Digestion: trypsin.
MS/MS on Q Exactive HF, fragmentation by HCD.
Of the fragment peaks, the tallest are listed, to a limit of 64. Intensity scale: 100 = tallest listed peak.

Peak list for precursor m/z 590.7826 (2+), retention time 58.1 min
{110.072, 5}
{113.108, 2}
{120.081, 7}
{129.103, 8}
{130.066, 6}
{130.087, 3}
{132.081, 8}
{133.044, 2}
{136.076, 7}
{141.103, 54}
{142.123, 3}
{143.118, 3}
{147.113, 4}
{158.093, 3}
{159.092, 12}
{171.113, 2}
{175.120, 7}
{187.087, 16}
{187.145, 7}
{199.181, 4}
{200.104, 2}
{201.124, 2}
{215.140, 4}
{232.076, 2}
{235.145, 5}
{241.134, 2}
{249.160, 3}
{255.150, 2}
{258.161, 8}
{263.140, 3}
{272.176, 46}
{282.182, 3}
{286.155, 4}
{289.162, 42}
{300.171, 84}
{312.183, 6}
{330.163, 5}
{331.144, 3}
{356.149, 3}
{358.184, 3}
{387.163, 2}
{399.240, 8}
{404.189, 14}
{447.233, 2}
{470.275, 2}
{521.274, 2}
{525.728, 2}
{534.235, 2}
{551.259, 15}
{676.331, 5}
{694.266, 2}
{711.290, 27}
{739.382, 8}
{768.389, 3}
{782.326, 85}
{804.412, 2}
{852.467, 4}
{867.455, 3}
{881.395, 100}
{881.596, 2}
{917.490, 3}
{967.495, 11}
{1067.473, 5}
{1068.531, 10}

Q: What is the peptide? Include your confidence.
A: LWVAC[+57.0215]FN[+0.9840]GGR - very strong, 99%

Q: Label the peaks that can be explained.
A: 175.120 = y1, 289.162 = y3, 404.189 = y4, 551.259 = y5, 711.290 = y6, 356.149 = y6^2, 782.326 = y7, 881.395 = y8, 1067.473 = y9, 534.235 = y9^2, 300.171 = b2, 399.240 = b3, 470.275 = b4, 158.093 = y1-17, 387.163 = y4-17, 694.266 = y6-17, 525.728 = y9-17^2, 272.176 = a2, 143.118 = int VA-28, 171.113 = int VA, 232.076 = int AC[+57.0215], 258.161 = int WV-28, 286.155 = int WV, 331.144 = int VAC[+57.0215], 120.081 = F immonium, 133.044 = C(cam) immonium, 159.092 = W immonium